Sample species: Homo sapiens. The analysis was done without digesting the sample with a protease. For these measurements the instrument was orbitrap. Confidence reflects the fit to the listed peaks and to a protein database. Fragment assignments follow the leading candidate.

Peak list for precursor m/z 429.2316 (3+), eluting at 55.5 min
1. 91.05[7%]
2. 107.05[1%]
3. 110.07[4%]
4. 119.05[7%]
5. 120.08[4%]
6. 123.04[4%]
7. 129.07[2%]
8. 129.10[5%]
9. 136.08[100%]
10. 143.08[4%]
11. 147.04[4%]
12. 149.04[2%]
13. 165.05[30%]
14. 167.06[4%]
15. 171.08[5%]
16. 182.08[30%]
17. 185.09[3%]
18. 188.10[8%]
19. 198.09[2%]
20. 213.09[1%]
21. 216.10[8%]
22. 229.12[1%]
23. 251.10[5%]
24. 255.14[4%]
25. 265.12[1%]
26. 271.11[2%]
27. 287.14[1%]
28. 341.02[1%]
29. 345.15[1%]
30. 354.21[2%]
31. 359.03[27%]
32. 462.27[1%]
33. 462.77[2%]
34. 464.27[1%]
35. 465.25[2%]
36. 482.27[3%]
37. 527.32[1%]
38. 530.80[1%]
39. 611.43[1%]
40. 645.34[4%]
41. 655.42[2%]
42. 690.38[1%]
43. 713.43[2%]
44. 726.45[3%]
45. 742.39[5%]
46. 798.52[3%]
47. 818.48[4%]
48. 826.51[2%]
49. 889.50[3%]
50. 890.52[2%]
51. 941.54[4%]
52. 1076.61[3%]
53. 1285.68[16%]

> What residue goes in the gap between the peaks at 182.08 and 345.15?
The gap equals 163.07 and corresponds to tyrosine (Y), which has a residue mass of 163.06.

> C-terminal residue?
Tyrosine, written Y.

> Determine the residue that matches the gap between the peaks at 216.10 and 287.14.
Measured gap 71.04 versus residue mass 71.04: a match to alanine (A).

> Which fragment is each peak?
182.08: y1 +Y, 345.15: y2 +Y, 216.10: b2 +NT, 287.14: b3 +A, 713.43: b7, 826.51: b8 +I, 941.54: b9 +D, 198.09: b2-H2O, 462.27: b9-H2O++, 462.77: b9-NH3++, 188.10: a2, 798.52: a8, 1285.68: p, 229.12: int(ID), 136.08: imm(Y)

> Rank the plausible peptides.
{"NTAKKGLIDYY": "99%"}

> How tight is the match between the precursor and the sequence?
Theoretical m/z 429.2311; mass error +1.2 ppm.